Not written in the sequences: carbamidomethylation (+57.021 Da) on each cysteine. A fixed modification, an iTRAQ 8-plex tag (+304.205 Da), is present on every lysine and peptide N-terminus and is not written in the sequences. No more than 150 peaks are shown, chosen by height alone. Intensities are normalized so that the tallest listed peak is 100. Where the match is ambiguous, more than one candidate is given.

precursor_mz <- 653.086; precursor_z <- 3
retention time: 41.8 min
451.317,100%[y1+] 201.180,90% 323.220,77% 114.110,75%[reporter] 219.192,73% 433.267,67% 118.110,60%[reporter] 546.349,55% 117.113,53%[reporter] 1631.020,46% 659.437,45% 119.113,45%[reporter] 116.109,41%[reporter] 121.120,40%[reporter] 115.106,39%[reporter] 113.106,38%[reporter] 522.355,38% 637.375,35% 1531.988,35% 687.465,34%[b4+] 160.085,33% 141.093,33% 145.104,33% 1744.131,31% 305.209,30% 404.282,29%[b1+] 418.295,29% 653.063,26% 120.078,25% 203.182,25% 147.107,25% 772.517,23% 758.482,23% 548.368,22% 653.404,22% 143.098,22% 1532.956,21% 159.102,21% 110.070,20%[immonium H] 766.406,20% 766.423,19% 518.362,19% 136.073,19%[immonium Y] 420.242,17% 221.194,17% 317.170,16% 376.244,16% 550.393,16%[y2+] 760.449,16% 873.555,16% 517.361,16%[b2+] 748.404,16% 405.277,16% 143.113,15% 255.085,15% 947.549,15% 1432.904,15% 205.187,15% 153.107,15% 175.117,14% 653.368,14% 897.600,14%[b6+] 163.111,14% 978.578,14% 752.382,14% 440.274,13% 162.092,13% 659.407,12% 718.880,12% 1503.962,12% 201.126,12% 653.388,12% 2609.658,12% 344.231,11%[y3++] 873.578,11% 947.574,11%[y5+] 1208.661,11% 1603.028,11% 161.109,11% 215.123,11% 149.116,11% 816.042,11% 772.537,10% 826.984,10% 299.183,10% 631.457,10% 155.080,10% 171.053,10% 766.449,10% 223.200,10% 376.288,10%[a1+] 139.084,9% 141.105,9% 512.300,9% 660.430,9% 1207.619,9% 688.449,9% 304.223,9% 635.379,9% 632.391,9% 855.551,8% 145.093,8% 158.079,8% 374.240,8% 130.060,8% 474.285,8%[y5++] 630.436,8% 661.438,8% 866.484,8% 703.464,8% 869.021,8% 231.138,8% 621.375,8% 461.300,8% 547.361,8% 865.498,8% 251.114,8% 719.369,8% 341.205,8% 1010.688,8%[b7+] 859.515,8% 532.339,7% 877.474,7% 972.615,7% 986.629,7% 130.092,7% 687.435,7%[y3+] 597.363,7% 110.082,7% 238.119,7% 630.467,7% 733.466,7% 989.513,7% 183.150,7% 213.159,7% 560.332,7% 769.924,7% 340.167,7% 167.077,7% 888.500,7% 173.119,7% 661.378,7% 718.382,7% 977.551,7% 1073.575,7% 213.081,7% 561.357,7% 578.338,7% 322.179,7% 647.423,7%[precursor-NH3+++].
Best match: VLLGPLLPYHVK (0.90)
Intensity explained: 26%; Protein's organism: Mus musculus; Stretches of unproven order: L3-G4, P5-L6, P8-Y9

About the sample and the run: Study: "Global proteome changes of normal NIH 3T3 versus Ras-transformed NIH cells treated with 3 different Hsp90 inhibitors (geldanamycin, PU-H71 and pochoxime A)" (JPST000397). The sample under study is from Mus musculus. Experimental condition: material: cultured fibroblast cells; time: 24 h treatment; medium: DMEM with 10% fetal bovine serum; mixed in run: normal NIH-3T3 and Ras-transformed NIH-3T3 cells treated with vehicle (DMSO), geldanamycin, PU-H71 or pochoxime A. The digest was prepared with trypsin. Measurements were performed with TripleTOF 5600 as the instrument.